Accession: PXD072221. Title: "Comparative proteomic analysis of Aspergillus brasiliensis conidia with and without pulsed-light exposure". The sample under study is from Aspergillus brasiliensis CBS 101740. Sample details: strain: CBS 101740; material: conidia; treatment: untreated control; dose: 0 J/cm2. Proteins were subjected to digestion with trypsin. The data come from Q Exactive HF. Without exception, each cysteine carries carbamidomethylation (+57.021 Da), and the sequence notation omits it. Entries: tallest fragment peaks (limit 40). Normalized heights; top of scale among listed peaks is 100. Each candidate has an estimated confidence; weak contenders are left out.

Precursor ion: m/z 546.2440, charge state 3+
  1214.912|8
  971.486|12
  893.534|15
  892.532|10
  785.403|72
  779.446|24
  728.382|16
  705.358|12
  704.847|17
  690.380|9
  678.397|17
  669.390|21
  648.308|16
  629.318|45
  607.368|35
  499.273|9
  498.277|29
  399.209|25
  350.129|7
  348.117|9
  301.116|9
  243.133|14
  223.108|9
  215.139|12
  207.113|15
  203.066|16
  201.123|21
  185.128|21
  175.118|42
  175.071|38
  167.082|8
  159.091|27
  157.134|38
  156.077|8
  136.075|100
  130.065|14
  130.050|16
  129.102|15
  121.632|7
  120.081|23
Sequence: DSYADNWGVMVSHR
Est. probability: 0.99
Modifications: none; Matched intensity: 50%; From protein: Enolase (ASPBRDRAFT_129036, A0A1L9UGE4); Species: Aspergillus brasiliensis; Neutral mass: 1635.710 Da
Ion assignments:
  136.075 Y immonium
  785.403 y7+
  629.318 y5+
  175.118 y1+
  175.071 a2+
  498.277 y4+
  159.091 W immonium
  399.209 y3+
  728.382 y6+
  203.066 b2+
  971.486 y8+
  348.117 b3-H2O+